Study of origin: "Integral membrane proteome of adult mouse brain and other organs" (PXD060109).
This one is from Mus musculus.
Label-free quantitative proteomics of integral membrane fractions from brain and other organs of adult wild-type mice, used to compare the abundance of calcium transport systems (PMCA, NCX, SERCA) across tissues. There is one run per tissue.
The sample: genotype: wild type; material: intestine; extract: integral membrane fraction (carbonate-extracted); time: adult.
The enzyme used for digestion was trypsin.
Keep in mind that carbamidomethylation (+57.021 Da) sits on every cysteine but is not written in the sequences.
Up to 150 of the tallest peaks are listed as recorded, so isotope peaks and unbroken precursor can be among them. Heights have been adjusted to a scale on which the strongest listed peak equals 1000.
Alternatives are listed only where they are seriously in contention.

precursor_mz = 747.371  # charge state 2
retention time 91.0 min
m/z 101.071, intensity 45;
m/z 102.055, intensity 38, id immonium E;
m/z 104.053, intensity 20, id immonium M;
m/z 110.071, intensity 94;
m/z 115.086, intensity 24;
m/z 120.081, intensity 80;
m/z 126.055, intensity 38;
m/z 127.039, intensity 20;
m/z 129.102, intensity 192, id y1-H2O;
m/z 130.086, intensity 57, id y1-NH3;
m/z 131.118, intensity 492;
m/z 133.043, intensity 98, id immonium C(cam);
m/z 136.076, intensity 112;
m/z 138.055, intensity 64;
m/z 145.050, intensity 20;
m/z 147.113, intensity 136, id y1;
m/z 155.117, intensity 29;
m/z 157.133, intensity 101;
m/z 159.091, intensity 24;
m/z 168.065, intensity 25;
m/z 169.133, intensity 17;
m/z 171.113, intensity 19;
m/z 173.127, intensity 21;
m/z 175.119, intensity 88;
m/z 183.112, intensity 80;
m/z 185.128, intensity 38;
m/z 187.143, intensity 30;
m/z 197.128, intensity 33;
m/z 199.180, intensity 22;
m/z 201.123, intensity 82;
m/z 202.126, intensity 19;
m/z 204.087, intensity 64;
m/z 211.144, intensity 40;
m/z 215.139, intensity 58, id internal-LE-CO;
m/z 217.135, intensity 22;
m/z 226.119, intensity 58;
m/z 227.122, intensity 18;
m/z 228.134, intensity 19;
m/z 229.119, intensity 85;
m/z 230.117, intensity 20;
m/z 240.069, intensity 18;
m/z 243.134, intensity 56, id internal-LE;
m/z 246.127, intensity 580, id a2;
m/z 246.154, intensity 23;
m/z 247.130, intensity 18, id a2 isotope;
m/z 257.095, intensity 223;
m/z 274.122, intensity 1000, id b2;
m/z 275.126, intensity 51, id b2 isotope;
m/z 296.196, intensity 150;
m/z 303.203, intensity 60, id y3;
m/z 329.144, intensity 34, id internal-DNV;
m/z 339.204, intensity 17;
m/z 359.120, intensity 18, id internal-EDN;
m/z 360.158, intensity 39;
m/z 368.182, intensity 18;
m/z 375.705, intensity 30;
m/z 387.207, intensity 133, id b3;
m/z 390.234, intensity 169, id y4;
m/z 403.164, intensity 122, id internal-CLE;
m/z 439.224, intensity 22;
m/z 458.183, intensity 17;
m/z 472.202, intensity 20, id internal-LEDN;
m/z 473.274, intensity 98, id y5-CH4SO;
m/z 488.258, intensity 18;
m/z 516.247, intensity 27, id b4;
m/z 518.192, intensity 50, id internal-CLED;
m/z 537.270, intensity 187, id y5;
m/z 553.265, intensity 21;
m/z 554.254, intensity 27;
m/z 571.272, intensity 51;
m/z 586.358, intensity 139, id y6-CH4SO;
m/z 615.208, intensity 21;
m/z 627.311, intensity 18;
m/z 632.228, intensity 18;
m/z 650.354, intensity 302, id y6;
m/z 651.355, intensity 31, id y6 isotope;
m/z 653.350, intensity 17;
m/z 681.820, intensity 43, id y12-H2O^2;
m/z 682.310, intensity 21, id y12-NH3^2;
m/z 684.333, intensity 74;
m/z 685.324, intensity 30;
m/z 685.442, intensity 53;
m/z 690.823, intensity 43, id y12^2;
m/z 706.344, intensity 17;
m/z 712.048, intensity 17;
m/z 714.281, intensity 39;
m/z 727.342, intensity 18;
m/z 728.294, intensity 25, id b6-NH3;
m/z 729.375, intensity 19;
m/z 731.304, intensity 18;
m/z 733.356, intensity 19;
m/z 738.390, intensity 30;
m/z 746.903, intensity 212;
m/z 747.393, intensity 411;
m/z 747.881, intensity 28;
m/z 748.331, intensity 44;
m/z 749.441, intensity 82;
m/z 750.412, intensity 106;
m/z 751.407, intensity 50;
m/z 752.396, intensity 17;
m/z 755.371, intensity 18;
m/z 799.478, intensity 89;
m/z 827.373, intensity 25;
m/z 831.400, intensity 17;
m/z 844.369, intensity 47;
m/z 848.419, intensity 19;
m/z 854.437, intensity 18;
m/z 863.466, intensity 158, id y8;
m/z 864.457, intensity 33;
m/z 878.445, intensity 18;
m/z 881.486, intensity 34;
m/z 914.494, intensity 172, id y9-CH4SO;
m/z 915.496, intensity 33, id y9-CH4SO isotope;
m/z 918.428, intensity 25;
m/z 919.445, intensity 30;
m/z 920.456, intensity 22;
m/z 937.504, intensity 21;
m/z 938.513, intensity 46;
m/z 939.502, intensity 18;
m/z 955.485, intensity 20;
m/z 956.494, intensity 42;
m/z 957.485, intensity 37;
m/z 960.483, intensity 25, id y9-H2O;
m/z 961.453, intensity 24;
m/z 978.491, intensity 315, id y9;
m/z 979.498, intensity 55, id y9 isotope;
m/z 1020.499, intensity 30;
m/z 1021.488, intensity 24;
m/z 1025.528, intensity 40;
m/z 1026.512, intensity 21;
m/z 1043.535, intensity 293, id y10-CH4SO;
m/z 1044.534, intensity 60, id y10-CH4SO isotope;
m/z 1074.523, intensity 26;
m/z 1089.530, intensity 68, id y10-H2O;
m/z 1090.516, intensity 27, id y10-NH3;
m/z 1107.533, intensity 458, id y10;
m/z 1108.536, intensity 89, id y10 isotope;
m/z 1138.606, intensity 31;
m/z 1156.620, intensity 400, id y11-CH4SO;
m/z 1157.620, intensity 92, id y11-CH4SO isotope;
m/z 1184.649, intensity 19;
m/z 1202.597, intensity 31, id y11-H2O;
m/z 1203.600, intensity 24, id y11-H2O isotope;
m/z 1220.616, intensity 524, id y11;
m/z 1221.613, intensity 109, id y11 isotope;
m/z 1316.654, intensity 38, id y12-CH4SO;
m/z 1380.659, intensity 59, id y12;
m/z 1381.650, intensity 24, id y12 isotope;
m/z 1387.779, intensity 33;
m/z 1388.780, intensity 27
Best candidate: ICLEDNVLM(ox)SGVK
Confidence: very strong, 99%
Lower-ranked matches: n/a
Calculated monoisotopic mass: 1492.7266 Da; Matched intensity: 59%; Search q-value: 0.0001; From protein: Protein FAM3C (Fam3c, Q91VU0); Organism: Mus musculus; Observed mass: 1492.727 Da; Order not fixed by the main ion series: N6-V7, G11-V12